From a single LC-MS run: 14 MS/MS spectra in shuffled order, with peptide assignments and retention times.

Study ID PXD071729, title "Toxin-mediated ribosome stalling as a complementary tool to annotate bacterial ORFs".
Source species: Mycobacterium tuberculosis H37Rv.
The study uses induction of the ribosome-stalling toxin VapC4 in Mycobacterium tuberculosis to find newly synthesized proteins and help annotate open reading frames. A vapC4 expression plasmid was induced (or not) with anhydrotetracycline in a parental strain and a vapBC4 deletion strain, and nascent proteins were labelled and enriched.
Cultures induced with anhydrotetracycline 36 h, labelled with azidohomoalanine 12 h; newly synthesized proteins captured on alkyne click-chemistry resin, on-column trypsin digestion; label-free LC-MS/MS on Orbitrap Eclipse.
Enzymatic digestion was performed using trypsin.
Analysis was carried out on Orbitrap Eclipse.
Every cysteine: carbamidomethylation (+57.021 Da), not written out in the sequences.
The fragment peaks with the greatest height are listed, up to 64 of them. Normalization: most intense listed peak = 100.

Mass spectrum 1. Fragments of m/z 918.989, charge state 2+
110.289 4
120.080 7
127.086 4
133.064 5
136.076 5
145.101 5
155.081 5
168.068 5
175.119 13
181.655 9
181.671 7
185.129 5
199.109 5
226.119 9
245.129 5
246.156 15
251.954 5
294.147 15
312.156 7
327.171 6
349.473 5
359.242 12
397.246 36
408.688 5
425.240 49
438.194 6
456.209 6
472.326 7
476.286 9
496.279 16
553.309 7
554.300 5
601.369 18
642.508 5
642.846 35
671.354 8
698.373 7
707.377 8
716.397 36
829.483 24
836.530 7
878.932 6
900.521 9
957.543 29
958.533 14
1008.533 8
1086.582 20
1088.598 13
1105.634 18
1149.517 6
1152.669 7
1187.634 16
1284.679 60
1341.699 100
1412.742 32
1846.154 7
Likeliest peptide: (-17.03)-QTVIAGPTEQIDELIAR (0.99)
Fragment annotation: y1 (175.119) | y2 (246.156) | y3 (359.242) | y4 (472.326) | y5 (601.369) | y6 (716.397) | y7 (829.483) | y8 (957.543) | y9 (1086.582) | y10 (1187.634) | y11 (1284.679) | y11 2+ (642.846) | y12 (1341.699) | y12 2+ (671.354) | y13 (1412.742) | b3 (312.156) | b4 (425.240) | b5 (496.279) | b3-H2O (294.147) | a4 (397.246) | internal GP-CO (127.086) | internal GP (155.081) | internal IA (185.129) | internal PT (199.109) | internal AGP (226.119) | internal PTEQ (456.209)
tR = 107.9 min

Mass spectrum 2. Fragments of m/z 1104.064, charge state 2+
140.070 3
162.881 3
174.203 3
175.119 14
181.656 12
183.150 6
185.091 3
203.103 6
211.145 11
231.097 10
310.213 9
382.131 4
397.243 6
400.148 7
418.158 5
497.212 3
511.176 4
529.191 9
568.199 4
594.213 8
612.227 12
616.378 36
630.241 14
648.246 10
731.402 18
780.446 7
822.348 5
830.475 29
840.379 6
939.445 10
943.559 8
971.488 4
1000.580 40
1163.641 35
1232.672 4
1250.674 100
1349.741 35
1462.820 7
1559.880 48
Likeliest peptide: TESDGGTPLVSYGIVDTQLVR (0.99)
Fragment annotation: y1 (175.119) | y5 (616.378) | y6 (731.402) | y7 (830.475) | y8 (943.559) | y9 (1000.580) | y10 (1163.641) | y11 (1250.674) | y12 (1349.741) | y13 (1462.820) | y14 (1559.880) | y14 2+ (780.446) | b2 (231.097) | b7 (648.246) | y11-H2O (1232.672) | b6-H2O (529.191) | b7-H2O (630.241) | b9-H2O (840.379) | b10-H2O (939.445) | a2 (203.103) | internal PL-CO (183.150) | internal PL (211.145) | internal PLV (310.213) | internal PLVS (397.243)
tR = 97.4 min

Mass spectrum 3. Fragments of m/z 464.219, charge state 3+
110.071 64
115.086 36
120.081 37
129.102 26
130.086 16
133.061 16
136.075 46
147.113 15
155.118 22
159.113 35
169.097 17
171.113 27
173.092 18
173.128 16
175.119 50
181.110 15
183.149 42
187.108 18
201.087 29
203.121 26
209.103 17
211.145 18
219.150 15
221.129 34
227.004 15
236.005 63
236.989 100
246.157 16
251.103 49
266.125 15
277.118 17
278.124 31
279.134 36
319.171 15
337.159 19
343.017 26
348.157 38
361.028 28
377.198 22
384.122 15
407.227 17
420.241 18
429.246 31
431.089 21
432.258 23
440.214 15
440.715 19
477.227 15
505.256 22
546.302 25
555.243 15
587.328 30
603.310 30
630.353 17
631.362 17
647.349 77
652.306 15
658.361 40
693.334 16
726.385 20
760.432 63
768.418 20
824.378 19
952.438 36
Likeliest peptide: VMAHQMSTQMAR (0.99)
Fragment annotation: y1 (175.119) | y2 (246.157) | y3 (377.198) | y4 (505.256) | y6 (693.334) | y7 (824.378) | y8 (952.438) | a2 (203.121) | Imm-H (110.071)
Probable second peptide in the scan: APLTNAVSR (2+, m/z 464.76): b2 (169.097) | y4 (432.258) | y5 (546.302) | y6 (647.349) | y7 (760.432)
tR = 38.3 min

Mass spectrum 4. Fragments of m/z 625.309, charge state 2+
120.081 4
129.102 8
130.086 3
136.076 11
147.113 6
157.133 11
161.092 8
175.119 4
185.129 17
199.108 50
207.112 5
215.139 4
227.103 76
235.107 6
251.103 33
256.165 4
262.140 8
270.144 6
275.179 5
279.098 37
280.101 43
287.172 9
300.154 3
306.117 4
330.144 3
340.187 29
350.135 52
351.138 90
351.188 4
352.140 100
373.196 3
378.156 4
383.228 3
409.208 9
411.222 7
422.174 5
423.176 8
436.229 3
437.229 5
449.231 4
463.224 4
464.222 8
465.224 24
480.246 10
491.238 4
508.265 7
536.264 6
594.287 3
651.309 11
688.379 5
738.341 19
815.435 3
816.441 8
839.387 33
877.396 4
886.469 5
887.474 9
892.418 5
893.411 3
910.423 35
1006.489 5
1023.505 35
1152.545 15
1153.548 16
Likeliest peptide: PELATSGNAFDK (0.99)
Fragment annotation: y1 (147.113) | y2 (262.140) | y3 (409.208) | y4 (480.246) | y5 (594.287) | y6 (651.309) | y7 (738.341) | y8 (839.387) | y9 (910.423) | y10 (1023.505) | y11 (1152.545) | b2 (227.103) | b3 (340.187) | b4 (411.222) | y1-H2O (129.102) | y1-NH3 (130.086) | y4-NH3 (463.224) | y9-H2O (892.418) | y10-NH3 (1006.489) | a2 (199.108) | a4 (383.228) | Imm-F (120.081) | y11 13C (1153.548)
tR = 53.2 min

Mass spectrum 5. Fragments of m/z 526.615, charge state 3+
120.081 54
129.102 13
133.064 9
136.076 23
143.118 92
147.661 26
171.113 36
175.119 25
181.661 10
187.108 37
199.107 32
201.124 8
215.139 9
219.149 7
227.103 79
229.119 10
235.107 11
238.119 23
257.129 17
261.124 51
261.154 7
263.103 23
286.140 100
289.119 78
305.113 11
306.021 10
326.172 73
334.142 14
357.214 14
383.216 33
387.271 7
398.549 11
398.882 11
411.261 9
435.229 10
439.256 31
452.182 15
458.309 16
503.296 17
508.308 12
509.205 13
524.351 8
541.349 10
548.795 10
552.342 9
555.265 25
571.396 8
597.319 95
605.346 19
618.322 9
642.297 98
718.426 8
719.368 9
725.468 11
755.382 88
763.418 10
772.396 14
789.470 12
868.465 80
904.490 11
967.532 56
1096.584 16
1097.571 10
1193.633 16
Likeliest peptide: GLDVPEVLLSGDHAR (0.99)
Fragment annotation: y1 (175.119) | y3 (383.216) | y5 (555.265) | y6 (642.297) | y7 (755.382) | y8 (868.465) | y9 (967.532) | y10 (1096.584) | y10 2+ (548.795) | y11 (1193.633) | y11 2+ (597.319) | b2 (171.113) | b3 (286.140) | a2 (143.118) | internal PE-CO (199.107) | internal LS (201.124) | internal PE (227.103) | internal LD (229.119) | internal VPE (326.172) | internal PEVL (439.256) | internal PEVLL (552.342)
tR = 91.9 min

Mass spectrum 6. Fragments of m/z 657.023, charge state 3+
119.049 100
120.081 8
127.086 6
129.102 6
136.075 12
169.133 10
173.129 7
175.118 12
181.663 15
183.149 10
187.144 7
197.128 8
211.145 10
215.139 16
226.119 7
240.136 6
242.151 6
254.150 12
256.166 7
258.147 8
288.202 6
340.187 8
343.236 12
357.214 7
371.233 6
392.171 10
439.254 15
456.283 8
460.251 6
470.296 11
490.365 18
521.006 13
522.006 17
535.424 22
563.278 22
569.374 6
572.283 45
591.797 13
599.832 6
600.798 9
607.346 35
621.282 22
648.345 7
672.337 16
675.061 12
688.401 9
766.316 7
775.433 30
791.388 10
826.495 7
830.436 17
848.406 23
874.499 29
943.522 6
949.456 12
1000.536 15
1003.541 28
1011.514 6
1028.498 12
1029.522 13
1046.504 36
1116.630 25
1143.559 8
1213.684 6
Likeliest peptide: LTGVVVVTGPPTGGLTQCGR (0.99)
Fragment annotation: y1 (175.118) | y3 (392.171) | y5 (621.282) | y7 (791.388) | y8 (848.406) | y9 (949.456) | y10 (1046.504) | y11 (1143.559) | y11 2+ (572.283) | y12 2+ (600.798) | b2 (215.139) | b4 (371.233) | b5 (470.296) | b6 (569.374) | b9 (826.495) | y10-H2O (1028.498) | y11-H2O 2+ (563.278) | y12-H2O 2+ (591.797) | b2-H2O (197.128) | b3-H2O (254.150) | a2 (187.144) | a4 (343.236) | internal TGV-H2O (240.136) | internal GVV (256.166) | internal TGV (258.147) | internal TGVV (357.214)
Probable second peptide in the scan: VPLEVSTEALVR (2+, m/z 656.88): b4 (439.254) | y6 (688.401) | y7 (775.433) | y8 (874.499) | y9 (1003.541) | y10 (1116.630) | y11 (1213.684)
tR = 84.0 min

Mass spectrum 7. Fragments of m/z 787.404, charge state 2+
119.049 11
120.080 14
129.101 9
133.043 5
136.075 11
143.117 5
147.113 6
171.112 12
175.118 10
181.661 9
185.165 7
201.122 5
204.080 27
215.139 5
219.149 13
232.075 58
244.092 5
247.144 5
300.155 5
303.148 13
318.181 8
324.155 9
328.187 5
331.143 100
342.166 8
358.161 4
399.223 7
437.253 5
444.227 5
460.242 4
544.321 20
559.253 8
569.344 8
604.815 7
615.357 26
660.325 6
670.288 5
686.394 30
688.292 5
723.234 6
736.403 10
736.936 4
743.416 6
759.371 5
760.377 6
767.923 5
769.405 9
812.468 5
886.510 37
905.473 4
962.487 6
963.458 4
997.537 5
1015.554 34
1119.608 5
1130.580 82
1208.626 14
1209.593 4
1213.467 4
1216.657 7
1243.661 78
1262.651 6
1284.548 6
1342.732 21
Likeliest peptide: CAVLDEVTAAGLQAR (0.99)
Fragment annotation: y1 (175.118) | y5 (544.321) | y6 (615.357) | y7 (686.394) | y9 (886.510) | y10 (1015.554) | y11 (1130.580) | y12 (1243.661) | y13 (1342.732) | b2 (232.075) | b3 (331.143) | b4 (444.227) | b5 (559.253) | b6 (688.292) | y10-H2O (997.537) | b6-H2O (670.288) | a1 (133.043) | a2 (204.080) | a3 (303.148) | internal AV-CO (143.117) | internal AV (171.112) | internal VT (201.122) | internal VLD (328.187) | internal LDE (358.161) | internal AVLD (399.223)
tR = 86.5 min

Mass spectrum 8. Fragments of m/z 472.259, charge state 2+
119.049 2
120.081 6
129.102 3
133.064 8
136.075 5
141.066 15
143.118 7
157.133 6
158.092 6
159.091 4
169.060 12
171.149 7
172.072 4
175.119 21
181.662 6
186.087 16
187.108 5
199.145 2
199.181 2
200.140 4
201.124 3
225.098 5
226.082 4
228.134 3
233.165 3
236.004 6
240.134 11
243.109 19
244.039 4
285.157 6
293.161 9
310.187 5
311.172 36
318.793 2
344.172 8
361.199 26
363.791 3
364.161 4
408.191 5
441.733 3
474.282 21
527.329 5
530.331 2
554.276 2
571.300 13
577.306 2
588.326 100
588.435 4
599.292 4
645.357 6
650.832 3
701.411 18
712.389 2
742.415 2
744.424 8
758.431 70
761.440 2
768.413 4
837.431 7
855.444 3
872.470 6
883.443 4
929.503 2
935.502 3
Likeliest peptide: ANGINLWR (0.99)
Fragment annotation: y1 (175.119) | y2 (361.199) | y3 (474.282) | y4 (588.326) | y5 (701.411) | y6 (758.431) | y7 (872.470) | b2 (186.087) | b3 (243.109) | y2-NH3 (344.172) | y4-NH3 (571.300) | y7-NH3 (855.444) | b2-NH3 (169.060) | b3-H2O (225.098) | b3-NH3 (226.082) | a2 (158.092) | internal NG (172.072) | internal IN-CO (200.140) | internal IN (228.134) | internal NGI (285.157) | Imm-W (159.091)
tR = 73.0 min

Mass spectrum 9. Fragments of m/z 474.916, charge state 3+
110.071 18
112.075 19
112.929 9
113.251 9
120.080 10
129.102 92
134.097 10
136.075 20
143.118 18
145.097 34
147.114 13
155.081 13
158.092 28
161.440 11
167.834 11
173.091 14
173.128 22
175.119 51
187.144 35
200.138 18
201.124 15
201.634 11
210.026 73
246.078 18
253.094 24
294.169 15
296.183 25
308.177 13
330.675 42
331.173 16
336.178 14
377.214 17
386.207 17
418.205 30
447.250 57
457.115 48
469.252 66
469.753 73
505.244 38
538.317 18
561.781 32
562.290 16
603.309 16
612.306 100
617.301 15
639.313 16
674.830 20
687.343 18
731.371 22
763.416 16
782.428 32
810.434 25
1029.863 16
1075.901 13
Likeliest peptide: AKTIAYDEEARR (0.99)
Fragment annotation: y1 (175.119) | y3 2+ (201.634) | y5 2+ (330.675) | y8 2+ (505.244) | y9 2+ (561.781) | y10 2+ (612.306) | b2 (200.138) | y1-NH3 (158.092) | y10-H2O 2+ (603.309) | Imm-Y (136.075)
tR = 30.2 min

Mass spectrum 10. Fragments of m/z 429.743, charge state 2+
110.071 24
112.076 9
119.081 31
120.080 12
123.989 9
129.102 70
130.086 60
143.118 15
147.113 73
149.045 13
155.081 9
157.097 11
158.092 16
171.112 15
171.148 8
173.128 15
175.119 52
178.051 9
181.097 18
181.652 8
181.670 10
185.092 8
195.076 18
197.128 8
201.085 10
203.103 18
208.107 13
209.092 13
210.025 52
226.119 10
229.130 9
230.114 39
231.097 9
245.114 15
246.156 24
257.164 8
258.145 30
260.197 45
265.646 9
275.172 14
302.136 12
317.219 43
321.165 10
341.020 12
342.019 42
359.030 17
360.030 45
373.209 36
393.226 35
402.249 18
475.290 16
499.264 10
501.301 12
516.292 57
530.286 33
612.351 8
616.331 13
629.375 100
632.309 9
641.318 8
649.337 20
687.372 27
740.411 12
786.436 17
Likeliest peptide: TQINGVAR (0.99)
Fragment annotation: y1 (175.119) | y2 (246.156) | y4 (402.249) | y5 (516.292) | y6 (629.375) | b2 (230.114) | y1-NH3 (158.092) | y2-NH3 (229.130) | y5-NH3 (499.264) | y6-NH3 (612.351) | y7-NH3 (740.411)
tR = 29.2 min

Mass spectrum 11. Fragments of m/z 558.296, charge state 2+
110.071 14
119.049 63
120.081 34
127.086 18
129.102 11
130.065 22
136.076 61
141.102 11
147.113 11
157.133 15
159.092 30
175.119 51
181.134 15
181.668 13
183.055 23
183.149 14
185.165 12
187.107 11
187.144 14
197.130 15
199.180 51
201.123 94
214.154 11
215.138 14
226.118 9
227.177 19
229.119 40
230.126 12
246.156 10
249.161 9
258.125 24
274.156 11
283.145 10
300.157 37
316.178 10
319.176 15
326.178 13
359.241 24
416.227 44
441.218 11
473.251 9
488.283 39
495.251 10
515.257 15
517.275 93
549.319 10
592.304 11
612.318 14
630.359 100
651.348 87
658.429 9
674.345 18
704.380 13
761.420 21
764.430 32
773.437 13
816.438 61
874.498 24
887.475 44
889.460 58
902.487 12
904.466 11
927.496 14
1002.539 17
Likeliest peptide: DIAWLTPSGR (0.99)
Fragment annotation: y1 (175.119) | y3 (319.176) | y4 (416.227) | y5 (517.275) | y6 (630.359) | y7 (816.438) | y8 (887.475) | b2 (229.119) | b3 (300.157) | a2 (201.123) | Imm-W (159.092)
tR = 85.0 min

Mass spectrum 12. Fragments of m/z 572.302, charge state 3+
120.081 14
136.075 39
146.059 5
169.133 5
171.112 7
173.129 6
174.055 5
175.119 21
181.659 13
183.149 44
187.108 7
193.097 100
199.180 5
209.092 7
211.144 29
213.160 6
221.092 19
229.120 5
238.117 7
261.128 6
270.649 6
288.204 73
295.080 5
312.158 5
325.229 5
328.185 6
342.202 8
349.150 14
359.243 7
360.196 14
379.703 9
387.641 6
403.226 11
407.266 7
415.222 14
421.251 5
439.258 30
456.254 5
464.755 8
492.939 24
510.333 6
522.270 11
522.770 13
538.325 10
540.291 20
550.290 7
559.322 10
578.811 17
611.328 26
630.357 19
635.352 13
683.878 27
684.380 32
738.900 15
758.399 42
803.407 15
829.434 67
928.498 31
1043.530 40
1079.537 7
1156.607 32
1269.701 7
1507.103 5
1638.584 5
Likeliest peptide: GYQPLLDVAFAHDIR (0.99)
Fragment annotation: y1 (175.119) | y2 (288.204) | y3 (403.226) | y4 (540.291) | y4 2+ (270.649) | y5 (611.328) | y6 (758.399) | y6 2+ (379.703) | y7 (829.434) | y7 2+ (415.222) | y8 (928.498) | y8 2+ (464.755) | y9 (1043.530) | y9 2+ (522.270) | y10 (1156.607) | y10 2+ (578.811) | y11 (1269.701) | y11 2+ (635.352) | y12 2+ (683.878) | y12 3+ (456.254) | b2 (221.092) | b3 (349.150) | y13-H2O 2+ (738.900) | a2 (193.097) | internal VA (171.112) | internal PL-CO (183.149) | internal PL (211.144) | internal LD (229.120) | internal LDV (328.185) | internal LLD (342.202) | internal PLLD (439.258) | internal PLLDV (538.325) | Imm-F (120.081) | Imm-Y (136.075) | y9 2+ 13C (522.770) | y12 2+ 13C (684.380)
tR = 98.5 min

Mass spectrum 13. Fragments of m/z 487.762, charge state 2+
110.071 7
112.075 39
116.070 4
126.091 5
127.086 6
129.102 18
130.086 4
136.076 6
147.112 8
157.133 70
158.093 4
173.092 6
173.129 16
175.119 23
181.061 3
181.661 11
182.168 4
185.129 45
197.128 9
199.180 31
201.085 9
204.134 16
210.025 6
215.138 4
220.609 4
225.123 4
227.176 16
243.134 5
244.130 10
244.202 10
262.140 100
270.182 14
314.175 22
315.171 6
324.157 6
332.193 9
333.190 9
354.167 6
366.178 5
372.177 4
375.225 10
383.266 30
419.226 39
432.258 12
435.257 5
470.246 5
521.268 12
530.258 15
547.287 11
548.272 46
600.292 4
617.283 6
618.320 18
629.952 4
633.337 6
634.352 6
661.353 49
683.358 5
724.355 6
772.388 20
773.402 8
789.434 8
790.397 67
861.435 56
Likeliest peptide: LAELESQGK (0.99)
Fragment annotation: y1 (147.112) | y2 (204.134) | y3 (332.193) | y4 (419.226) | y5 (548.272) | y6 (661.353) | y7 (790.397) | y8 (861.435) | b2 (185.129) | b3 (314.175) | y1-H2O (129.102) | y1-NH3 (130.086) | y3-NH3 (315.171) | y5-H2O (530.258) | y7-H2O (772.388) | a2 (157.133) | internal EL-CO (215.138) | internal EL-H2O (225.123) | internal EL (243.134) | internal ELE-H2O (354.167) | internal ELE (372.177)
tR = 35.2 min

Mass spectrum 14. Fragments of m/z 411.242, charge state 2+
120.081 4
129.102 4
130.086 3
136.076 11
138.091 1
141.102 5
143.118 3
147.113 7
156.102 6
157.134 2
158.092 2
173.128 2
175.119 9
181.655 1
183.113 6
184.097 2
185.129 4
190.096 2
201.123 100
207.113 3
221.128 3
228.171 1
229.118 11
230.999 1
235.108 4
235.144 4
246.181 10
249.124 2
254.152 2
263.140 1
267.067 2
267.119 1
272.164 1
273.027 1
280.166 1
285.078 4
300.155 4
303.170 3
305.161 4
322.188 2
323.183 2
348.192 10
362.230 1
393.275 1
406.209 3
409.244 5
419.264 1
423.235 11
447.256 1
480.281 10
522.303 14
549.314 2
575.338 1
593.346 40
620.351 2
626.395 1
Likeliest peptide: DIIAYVK (0.98)
Fragment annotation: y1 (147.113) | y2 (246.181) | y3 (409.244) | y4 (480.281) | b2 (229.118) | y1-H2O (129.102) | y1-NH3 (130.086) | y2-H2O (228.171) | a2 (201.123) | internal IA-CO (157.134) | internal IA (185.129) | internal AY-CO (207.113) | internal AY (235.108) | internal YV-CO (235.144) | internal YV (263.140) | internal IAY (348.192) | Imm-Y (136.076)
tR = 66.8 min